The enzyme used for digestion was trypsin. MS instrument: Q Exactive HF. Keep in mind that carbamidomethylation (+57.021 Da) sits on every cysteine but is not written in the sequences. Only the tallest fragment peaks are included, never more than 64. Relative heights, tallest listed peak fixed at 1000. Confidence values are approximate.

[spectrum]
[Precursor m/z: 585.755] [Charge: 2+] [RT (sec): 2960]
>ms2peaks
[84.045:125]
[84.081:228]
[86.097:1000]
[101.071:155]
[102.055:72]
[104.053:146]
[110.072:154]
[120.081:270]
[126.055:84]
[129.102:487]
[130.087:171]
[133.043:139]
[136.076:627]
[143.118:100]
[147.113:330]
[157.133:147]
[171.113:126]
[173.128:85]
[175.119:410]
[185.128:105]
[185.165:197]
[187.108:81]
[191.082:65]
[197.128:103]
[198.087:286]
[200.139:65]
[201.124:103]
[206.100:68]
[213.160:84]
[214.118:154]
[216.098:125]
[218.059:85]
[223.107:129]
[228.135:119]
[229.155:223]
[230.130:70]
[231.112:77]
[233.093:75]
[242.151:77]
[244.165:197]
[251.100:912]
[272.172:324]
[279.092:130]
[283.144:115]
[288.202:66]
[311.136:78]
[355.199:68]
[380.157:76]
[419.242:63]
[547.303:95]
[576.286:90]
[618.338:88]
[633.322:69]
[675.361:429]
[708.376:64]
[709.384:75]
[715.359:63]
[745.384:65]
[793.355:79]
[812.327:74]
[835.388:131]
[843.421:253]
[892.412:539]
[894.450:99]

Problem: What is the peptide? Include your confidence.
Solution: DYGCGAQMLR [0.99]

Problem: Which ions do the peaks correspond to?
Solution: {"86.097": "immonium L/I", "251.100": "a2", "136.076": "immonium Y", "892.412": "y8", "675.361": "y6", "175.119": "y1", "101.071": "immonium Q", "104.053": "immonium M", "133.043": "immonium C(cam)", "835.388": "y7", "84.045": "immonium Q-NH3", "547.303": "y4", "618.338": "y5", "218.059": "internal GC", "288.202": "y2", "419.242": "y3"}

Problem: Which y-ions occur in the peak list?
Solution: y1, y2, y3, y4, y5, y6, y7 and y8.

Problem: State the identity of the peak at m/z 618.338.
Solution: mz=618.338; ion=y5; description=the last 5 residues (AQMLR), charge 1+